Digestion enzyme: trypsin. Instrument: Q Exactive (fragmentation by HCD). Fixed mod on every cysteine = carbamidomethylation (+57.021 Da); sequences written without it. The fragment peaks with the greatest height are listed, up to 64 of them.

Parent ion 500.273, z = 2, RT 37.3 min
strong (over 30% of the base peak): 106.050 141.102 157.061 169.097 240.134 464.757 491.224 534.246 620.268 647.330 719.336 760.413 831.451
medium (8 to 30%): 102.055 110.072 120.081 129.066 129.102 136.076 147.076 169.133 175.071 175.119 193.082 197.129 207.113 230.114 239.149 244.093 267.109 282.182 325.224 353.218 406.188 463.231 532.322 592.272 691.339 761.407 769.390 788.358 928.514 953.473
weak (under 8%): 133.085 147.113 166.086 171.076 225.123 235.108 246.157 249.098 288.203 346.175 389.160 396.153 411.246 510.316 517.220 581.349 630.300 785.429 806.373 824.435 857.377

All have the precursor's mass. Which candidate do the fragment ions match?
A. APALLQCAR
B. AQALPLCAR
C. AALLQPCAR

A (APALLQCAR).

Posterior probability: 99%
Annotation: 141.102 [a(2)] | 169.097 [b(2)] | 175.119 [y(1)] | 240.134 [b(3)] | 246.157 [y(2)] | 282.182 [internal PAL] | 325.224 [a(4)] | 353.218 [b(4)] | 389.160 [y(3)-NH3] | 406.188 [y(3)] | 464.757 [y(8) 2+] | 517.220 [y(4)-NH3] | 534.246 [y(4)] | 630.300 [y(5)-NH3] | 647.330 [y(5)] | 760.413 [y(6)] | 831.451 [y(7)]